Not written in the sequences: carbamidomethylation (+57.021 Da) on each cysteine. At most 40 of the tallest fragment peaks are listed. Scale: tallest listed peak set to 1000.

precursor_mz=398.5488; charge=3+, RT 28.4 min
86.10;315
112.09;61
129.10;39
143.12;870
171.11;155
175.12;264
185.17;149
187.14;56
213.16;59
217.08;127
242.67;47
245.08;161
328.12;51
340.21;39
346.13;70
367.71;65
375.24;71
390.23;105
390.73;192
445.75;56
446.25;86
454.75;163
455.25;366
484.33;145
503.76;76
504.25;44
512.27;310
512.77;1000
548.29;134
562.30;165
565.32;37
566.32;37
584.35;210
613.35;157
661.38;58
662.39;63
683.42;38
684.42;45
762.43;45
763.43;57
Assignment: AVDETLSFRR
Certainty: very strong, 99%
Mods: none
Elemental formula: C51H84N16O17
Cleavages seen: 5 of 9
Order taken from the database: A1-V2, T5-L6, S7-R9
Fragment annotation:
mz,ion
143.12,a2
86.10,immonium L/I
512.27,y8 2+
175.12,y1
454.75,y7 2+
245.08,int(DE)
171.11,b2
548.29,y4-NH3
217.08,int(DE-CO)
390.23,y6 2+
503.76,y8-NH3 2+
346.13,int(DET)
112.09,immonium R-NH3
661.38,y5-NH3
445.75,y7-H2O 2+
328.12,int(DET-H2O)
762.43,y6-NH3
565.32,y4

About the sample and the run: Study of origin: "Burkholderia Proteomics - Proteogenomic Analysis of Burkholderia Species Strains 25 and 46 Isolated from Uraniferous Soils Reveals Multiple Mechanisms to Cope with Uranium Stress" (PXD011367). Sample: Burkholderia sp. H5.7(2011). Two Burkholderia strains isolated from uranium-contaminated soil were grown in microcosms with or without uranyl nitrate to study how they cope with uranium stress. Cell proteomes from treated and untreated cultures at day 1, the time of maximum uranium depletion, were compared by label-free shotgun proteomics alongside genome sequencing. Protease used: trypsin. Data were collected on Q Exactive.